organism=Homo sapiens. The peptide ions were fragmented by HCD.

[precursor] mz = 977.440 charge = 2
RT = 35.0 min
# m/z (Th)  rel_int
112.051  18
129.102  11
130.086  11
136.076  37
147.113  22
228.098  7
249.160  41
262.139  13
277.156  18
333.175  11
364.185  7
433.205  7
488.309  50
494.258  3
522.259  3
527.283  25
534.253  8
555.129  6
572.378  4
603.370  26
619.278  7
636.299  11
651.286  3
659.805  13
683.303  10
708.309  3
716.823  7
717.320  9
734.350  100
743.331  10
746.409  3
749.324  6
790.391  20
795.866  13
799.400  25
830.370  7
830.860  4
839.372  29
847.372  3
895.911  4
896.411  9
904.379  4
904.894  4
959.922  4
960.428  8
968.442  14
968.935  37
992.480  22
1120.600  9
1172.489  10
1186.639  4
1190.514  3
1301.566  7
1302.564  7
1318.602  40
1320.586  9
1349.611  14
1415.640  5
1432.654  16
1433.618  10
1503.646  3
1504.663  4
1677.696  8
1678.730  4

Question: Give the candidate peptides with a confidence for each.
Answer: YLSSANPNDNRTSSNADK (0.90)

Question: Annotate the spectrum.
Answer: 129.102 (y1-H2O+), 130.086 (y1-NH3+), 136.076 (imm(Y)), 147.113 (y1+), 249.160 (a2+), 262.139 (y2+), 277.156 (b2+), 333.175 (y3+), 364.185 (b3+), 433.205 (b4-H2O+), 494.258 (a5+), 522.259 (b5+), 534.253 (y5+), 619.278 (b6-NH3+), 636.299 (b6+), 651.286 (y12-NH3++), 659.805 (y12++), 708.309 (y13-NH3++), 716.823 (y13++), 717.320 (y13++ isotope), 743.331 (y14-H2O++), 795.866 (y15++), 830.370 (b8-NH3+), 830.860 (y16-NH3++), 839.372 (y16++), 895.911 (y17++), 896.411 (y17++ isotope), 904.379 (b17++), 968.442 (precursor-H2O++), 968.935 (precursor-NH3++), 992.480 (y9+), 1301.566 (y12-NH3+), 1302.564 (y12-NH3+ isotope), 1318.602 (y12+), 1415.640 (y13-NH3+), 1432.654 (y13+)

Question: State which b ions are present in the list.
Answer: b2, b3, b5, b6 and b17.

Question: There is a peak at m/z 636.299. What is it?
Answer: Identity of m/z 636.299: b6+ - the first 6 residues (YLSSAN), charge 1+.